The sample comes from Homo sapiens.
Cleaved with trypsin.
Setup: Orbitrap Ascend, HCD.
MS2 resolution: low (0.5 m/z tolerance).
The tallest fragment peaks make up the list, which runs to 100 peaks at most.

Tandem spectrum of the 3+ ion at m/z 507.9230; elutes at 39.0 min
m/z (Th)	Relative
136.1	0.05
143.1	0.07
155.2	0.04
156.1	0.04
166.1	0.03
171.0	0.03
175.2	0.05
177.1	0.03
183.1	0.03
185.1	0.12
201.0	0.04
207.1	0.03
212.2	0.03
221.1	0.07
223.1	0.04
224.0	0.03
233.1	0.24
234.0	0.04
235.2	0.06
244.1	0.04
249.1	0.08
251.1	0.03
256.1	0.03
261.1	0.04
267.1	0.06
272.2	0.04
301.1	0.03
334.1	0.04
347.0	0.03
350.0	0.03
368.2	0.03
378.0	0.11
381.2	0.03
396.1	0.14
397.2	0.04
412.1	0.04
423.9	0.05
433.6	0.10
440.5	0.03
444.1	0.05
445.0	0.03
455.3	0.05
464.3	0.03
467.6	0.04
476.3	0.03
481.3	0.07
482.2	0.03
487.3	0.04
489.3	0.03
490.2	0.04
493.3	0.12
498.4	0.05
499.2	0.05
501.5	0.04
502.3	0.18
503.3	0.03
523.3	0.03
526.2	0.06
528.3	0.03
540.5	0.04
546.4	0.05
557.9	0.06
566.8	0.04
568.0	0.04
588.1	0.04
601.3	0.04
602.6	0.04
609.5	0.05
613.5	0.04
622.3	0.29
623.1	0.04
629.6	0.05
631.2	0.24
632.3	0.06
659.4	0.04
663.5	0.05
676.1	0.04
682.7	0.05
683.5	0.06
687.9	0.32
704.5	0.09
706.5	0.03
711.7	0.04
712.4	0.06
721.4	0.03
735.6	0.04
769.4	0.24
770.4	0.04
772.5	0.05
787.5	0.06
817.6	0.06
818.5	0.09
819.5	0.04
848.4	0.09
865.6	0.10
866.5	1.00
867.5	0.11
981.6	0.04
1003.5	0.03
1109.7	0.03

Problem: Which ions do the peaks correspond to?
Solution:
| m/z | ion |
|---|---|
| 185.1 | y(1)+ |
| 233.1 | a(2)+ |
| 433.6 | y(8)++ |
| 493.3 | y(9)-H2O++ |
| 622.3 | y(11)-H2O++ |
| 631.2 | y(11)++ |
| 687.9 | y(12)++ |
| 712.4 | y(6)+ |
| 769.4 | y(7)+ |
| 770.4 | y(7)+ isotope |
| 848.4 | y(8)-H2O+ |
| 866.5 | y(8)+ |
| 1003.5 | y(9)+ |

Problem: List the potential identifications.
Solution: FLEEHPGGEEVLR(+10) - firm

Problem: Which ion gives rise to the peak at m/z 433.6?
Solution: Identity of m/z 433.6: y(8)++ - the last 8 residues (PGGEEVLR), charge 2+.

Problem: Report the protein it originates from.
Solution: Cytochrome b5 (CYB5A, P00167), residues 40 to 52.

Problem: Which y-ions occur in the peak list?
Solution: y1, y6, y7, y8, y9, y11 and y12.

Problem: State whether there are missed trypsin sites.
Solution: None were missed.